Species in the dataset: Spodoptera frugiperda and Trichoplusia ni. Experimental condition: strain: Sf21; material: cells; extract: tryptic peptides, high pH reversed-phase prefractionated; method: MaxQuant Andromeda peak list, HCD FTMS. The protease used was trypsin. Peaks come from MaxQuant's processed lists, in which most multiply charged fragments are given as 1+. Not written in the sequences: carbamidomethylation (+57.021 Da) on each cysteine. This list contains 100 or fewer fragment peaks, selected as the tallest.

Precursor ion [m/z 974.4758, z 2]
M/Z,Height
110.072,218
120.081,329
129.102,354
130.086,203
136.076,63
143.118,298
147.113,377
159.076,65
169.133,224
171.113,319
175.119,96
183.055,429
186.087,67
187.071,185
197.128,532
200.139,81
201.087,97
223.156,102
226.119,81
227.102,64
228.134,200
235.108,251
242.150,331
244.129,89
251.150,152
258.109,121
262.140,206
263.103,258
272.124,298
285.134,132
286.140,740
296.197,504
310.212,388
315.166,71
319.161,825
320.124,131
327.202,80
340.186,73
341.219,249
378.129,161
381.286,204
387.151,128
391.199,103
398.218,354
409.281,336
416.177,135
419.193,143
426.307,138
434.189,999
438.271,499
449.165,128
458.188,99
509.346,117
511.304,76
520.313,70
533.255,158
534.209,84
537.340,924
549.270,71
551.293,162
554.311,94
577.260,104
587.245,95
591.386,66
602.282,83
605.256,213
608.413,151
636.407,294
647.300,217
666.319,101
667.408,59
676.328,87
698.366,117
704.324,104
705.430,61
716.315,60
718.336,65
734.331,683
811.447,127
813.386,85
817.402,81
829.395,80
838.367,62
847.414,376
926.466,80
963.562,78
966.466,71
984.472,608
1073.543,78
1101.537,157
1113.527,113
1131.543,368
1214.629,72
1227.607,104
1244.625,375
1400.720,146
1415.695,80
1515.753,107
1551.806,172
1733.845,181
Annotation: y1 (147.11), y2 (262.14), y3 (319.16), y4 (434.19), y5 (533.26), y6 (647.30), y7 (734.33), y8 (847.41), y9 (984.47), y10 (1131.54), y11 (1244.63), y13 (1400.72), y14 (1515.75), b2 (171.11), b3 (286.14), b6 (605.26), b7 (704.32), b8 (817.40), b10 (1101.54), b11 (1214.63), b13 (1415.70), y1-H2O (129.10), y1-NH3 (130.09), y2-H2O (244.13), y4-H2O (416.18), y7-H2O (716.32), y9-H2O (966.47), y10-H2O (1113.53), y11-NH3 (1227.61), b6-H2O (587.25), a2 (143.12), a6 (577.26), a7 (676.33), a10 (1073.54), AD-CO internal (159.08), AD internal (187.07), HI-CO internal (223.16), DF-CO internal (235.11), HI internal (251.15), DF internal (263.10), DGV internal (272.12), FH internal (285.13), ISN internal (315.17), FDG internal (320.12), DFD internal (378.13), VN[Deamidated]GD internal (387.15), LFH internal (398.22), FDGV internal (419.19), ADFD internal (449.17), LFHI internal (511.30), immonium H (110.07), immonium F (120.08)
Suggested sequence: VADFDGVLFHISNVN[Deamidated]GDK, 99%
Elemental formula: C87H130N22O29 | Theoretical neutral mass: 1946.9374 Da | Share of listed intensity explained: 59% | Bonds covered: 16 of 17 | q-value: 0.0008 | Precursor neutral mass: 1946.937 Da | Order not fixed by the main ion series: V1-A2